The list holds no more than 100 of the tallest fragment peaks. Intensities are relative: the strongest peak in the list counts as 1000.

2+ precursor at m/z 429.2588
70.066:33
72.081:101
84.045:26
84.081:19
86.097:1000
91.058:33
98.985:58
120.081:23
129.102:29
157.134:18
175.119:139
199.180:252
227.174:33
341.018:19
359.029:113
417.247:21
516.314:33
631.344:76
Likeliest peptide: LLDVLER
Estimated confidence: 98%
Modifications: none
Formula: C38H68N10O12
Monoisotopic mass: 856.5018 Da
Precursor mass error: +1.4 ppm
Matched intensity: 83%
Source protein: CoA transferase (F6W70_17400, A0AAD3X0E8)
Residues: 261-267
Annotation: 175.119 (y1); 417.247 (y3); 516.314 (y4); 631.344 (y5); 227.174 (b2); 199.180 (a2); 72.081 (imm. V); 84.045 (imm. E-H2O); 86.097 (imm. L/I)

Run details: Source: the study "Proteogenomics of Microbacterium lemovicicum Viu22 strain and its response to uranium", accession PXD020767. The sample was prepared from Microbacterium sp. LEw-1055. Enzyme used for proteolysis: trypsin. What were the spectra measured on? Q Exactive HF.